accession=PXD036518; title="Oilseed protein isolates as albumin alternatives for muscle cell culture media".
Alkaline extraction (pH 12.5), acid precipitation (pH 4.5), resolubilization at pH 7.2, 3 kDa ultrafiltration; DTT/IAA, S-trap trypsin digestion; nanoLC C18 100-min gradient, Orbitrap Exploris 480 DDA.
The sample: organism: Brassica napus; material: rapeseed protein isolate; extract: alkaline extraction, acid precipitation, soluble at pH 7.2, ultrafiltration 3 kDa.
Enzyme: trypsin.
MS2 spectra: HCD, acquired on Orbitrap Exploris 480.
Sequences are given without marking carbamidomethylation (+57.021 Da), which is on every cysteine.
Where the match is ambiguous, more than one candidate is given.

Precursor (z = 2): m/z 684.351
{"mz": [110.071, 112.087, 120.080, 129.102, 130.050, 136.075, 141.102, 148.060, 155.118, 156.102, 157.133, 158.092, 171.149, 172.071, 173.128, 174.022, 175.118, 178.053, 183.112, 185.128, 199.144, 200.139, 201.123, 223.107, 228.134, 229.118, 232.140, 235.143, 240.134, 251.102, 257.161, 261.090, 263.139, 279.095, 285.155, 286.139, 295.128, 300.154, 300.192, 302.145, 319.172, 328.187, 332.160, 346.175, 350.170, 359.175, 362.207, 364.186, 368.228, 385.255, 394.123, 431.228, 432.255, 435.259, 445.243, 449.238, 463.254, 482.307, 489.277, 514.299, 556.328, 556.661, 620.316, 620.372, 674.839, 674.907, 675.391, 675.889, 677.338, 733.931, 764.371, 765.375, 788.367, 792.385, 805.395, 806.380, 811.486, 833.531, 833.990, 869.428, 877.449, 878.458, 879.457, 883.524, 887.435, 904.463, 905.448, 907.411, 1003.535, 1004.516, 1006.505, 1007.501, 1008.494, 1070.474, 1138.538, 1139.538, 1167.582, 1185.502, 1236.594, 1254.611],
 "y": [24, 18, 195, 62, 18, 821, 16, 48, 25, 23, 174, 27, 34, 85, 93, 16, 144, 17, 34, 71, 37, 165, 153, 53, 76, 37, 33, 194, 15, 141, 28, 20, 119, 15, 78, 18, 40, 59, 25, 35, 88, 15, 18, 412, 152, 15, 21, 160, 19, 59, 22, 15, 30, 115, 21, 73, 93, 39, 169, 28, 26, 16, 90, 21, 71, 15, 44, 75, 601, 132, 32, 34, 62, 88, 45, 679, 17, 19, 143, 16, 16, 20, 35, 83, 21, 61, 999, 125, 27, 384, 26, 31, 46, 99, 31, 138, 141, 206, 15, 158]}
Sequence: ISYVVQ(+0.98)GMGISGR
P(correct): 99%
PTMs: deamidation on Q6
Chemical formula: C59H98N16O19S
Monoisotopic mass: 1366.6915 Da
Matched intensity: 67%
Bond coverage: 12 of 12
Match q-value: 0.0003
Observed mass: 1366.687 Da
Residues the ladder does not order: none
Peak annotations: 905.448: y9 | 136.075: immonium Y | 806.380: y8 | 677.338: y7 | 346.175: b3-H2O | 1004.516: y10 | 235.143: internal YV-CO | 489.277: y5 | 364.186: b3 | 1254.611: y12 | 201.123: b2 | 350.170: internal SYV | 175.118: y1 | 251.102: internal SY | 1167.582: y11 | 263.139: internal YV | 435.259: a4 | 463.254: b4 | 173.128: a2 | 620.316: y6 | 319.172: y3 | 449.238: internal SYVV | 788.367: y8-H2O | 223.107: internal SY-CO | 199.144: internal VV | 229.118: internal VQ(+0.98) | 302.145: y3-NH3 | 171.149: internal VV-CO | 183.112: b2-H2O | 232.140: y2 | 432.255: y4 | 158.092: y1-NH3 | 362.207: internal YVV | 887.435: y9-H2O | 445.243: b4-H2O | 332.160: internal SYV-H2O | 112.087: immonium R-NH3 | 286.139: internal VQ(+0.98)G | 1236.594: y12-H2O | 359.175: internal GMGI | 328.187: internal VVQ(+0.98)